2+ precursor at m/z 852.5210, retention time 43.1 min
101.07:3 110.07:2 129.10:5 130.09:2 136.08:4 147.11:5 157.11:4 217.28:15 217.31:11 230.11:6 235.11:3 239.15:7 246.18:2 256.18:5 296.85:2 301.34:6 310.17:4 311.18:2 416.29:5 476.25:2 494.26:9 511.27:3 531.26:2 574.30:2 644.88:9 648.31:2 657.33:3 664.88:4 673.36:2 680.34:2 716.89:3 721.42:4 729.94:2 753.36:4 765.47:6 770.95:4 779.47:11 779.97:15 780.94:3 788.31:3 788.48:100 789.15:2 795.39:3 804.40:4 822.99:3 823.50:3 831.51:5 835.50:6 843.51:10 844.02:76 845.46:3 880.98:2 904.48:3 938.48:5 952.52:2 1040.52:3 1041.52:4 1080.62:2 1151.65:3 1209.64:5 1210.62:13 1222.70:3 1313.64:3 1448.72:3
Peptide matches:
1. RVLIAAHGNSLRGIVK, probability 0.90
Formula: C75H134N26O19; Calculated mass: 1703.0319 Da; Mass error: -2.6 ppm; Intensity explained: 40%; Bond coverage: 7 of 15; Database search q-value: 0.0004; Order not fixed by the main ion series: R1-V2, H7-R12, G13-I14
Fragment matches: 110.07 = immonium H | 129.10 = y1-H2O | 130.09 = y1-NH3 | 147.11 = y1 | 239.15 = b2-NH3 | 246.18 = y2 | 256.18 = b2 | 416.29 = y4 | 644.88 = b12++ | 664.88 = b13-NH3++ | 721.42 = b14-NH3++ | 729.94 = b14++ | 765.47 = y15-H2O++ | 770.95 = b15-NH3++ | 779.47 = b15++ | 779.97 = b15++ M+1 | 843.51 = precursor-H2O++ | 844.02 = precursor-NH3++ | 1080.62 = y10 | 1151.65 = y11 | 1222.70 = y12

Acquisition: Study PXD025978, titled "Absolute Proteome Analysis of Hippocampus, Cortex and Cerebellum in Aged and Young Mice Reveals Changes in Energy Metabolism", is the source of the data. Species of origin: Mus musculus. Recorded for this sample: strain: C57BL/10J; extract: SDS lysate, MED FASP LysC and trypsin digest. Digestion protease: trypsin. Precursors were fragmented using HCD; instrument: Q Exactive HF.